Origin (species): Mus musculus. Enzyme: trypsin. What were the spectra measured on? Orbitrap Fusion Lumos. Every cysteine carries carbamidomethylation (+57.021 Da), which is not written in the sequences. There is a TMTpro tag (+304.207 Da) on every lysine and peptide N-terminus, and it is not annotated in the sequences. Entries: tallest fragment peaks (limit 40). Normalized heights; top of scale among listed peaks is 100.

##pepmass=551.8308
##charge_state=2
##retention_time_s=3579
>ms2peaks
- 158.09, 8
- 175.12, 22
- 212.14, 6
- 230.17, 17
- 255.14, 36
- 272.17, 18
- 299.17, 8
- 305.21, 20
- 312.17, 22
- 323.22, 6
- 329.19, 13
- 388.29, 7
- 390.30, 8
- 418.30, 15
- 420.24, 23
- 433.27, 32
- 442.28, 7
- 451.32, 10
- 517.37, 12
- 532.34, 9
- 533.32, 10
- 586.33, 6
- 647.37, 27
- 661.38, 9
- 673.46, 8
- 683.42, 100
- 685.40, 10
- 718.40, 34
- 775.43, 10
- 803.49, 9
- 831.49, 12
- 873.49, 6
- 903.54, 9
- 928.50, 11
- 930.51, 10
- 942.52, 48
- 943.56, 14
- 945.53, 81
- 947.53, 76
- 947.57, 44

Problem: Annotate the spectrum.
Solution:
175.12 y1
272.17 y2
442.28 y4
683.42 y6
420.24 b1
533.32 b2
661.38 b3
718.40 b4
831.49 b5
158.09 y1-NH3
255.14 y2-NH3
803.49 a5
299.17 int(IQG)
305.21 cleaved tag

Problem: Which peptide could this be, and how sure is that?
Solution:
1. DIQGLPR	99%

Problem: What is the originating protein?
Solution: EH domain-containing protein 2 (Ehd2, Q8BH64), residues 281 to 287.

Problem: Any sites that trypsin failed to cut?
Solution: None.